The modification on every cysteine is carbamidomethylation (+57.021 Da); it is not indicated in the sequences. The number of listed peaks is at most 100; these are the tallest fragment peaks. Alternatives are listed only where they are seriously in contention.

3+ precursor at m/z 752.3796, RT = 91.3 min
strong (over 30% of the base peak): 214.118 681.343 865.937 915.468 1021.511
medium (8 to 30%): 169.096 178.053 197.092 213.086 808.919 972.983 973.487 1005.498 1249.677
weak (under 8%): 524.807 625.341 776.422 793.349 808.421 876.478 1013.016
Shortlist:
  VNPDVDAGTHPYISTGLKENK (0.90)
Formula: C98H155N27O34
Precursor mass error: -2.7 ppm
Explained intensity: 85%
Bonds covered: 7 of 20
Protein's organism: Pseudomonas putida
Neutral mass: 2254.117 Da
Order not fixed by the main ion series: V1-N2, A7-H10, P11-I13, S14-K21
Labelled peaks:
- y8, 876.478
- y11, 1249.677
- y11^2+, 625.341
- y15^2+, 808.421
- y16^2+, 865.937
- y17^2+, 915.468
- y18^2+, 972.983
- y19^2+, 1021.511
- y19^3+, 681.343
- b2, 214.118
- b2-NH3, 197.092
- int. PD, 213.086
- y18^2+ M+1, 973.487

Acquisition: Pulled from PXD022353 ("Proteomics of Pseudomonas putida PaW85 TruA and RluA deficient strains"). Species: Pseudomonas putida KT2440. The sample: strain: PaW85 (KT2440 isogenic); material: whole cells; genotype: rluA deletion; medium: M9 glucose + casamino acids; time: mid-log phase. Digested with trypsin. The measurements were made on LTQ Orbitrap XL.